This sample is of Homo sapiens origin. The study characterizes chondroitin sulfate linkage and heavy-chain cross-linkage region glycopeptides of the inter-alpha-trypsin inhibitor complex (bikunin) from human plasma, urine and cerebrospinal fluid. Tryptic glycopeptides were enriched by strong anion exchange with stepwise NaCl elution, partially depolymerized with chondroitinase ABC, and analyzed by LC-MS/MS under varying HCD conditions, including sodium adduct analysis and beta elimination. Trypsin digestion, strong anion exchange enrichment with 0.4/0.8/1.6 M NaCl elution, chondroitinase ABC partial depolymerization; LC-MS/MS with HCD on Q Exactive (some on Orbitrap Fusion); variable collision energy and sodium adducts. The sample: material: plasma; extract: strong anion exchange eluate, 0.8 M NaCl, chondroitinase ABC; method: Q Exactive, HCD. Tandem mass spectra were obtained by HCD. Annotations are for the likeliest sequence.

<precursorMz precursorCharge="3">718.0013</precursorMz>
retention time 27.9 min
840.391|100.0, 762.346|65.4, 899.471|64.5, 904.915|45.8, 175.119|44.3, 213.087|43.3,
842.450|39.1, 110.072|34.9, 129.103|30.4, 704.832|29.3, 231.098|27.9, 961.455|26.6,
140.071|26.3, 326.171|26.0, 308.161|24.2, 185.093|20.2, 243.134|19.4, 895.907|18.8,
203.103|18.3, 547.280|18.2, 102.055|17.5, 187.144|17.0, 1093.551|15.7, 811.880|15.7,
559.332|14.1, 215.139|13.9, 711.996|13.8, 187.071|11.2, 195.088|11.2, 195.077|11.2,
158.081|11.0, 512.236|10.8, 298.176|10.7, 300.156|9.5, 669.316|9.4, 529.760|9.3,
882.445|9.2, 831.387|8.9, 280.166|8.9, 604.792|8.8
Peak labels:
175.119	y1 +R
559.332	y4 +QQK
842.450	y7 +PGE
899.471	y8 +G
1093.551	y10 +GH
547.280	y10²⁺
604.792	y11²⁺ +D
669.316	y12²⁺ +E
704.832	y13²⁺ +A
762.346	y14²⁺ +D
811.880	y15²⁺ +V
840.391	y16²⁺ +G
904.915	y17²⁺ +E
961.455	y18²⁺ +I
231.098	b2 +ET
882.445	y8-NH3
831.387	y16-H2O²⁺
895.907	y17-H2O²⁺
213.087	b2-H2O
326.171	b3-H2O
512.236	b5-H2O
102.055	a1
203.103	a2
711.996	precursor-H2O³⁺
187.071	int(EG)
187.144	int(TI-CO)
195.088	int(GH)
215.139	int(TI)
243.134	int(IE)
300.156	int(IEG)
110.072	immonium H
Candidate sequences:
  ETIEGVDAEDGHGPGEQQKR 0.99
Mods: none; Matched intensity: 84%; Bonds covered: 13 of 19; Protein match: Complement factor B (CFB, P00751); Organism: Homo sapiens; Observed mass: 2150.982 Da